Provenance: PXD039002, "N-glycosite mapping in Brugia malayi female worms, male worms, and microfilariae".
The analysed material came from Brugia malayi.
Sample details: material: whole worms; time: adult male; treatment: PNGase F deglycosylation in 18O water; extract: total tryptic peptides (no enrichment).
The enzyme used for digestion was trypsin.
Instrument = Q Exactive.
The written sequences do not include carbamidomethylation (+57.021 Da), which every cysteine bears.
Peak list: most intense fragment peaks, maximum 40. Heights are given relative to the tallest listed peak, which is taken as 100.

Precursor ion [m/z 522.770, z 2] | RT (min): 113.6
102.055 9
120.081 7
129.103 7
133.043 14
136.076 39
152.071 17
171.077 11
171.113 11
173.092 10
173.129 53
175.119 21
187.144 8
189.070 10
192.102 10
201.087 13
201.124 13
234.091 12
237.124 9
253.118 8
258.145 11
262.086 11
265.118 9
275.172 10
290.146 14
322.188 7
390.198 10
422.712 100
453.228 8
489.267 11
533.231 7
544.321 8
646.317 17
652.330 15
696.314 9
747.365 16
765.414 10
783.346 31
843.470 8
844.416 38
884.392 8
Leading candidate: SIPTLQDDR
Certainty: firm
Modified residues: none | Calculated mass: 1043.5247 Da | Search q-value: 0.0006 | Precursor neutral mass: 1043.525 Da | Order taken from the database: S1-I2, Q6-D7
Fragment annotation: a2 at 173.129; y1 at 175.119; b2 at 201.124; y2 at 290.146; y7^2 at 422.712; y4 at 533.231; y5 at 646.317; y6 at 747.365; y7 at 844.416
Likely interfering peptide: CTSNEMFR, charge 2, m/z 522.72; its peaks: b2 at 262.086; y2 at 322.188; y3 at 453.228; y5 at 696.314; y6 at 783.346; y7 at 884.392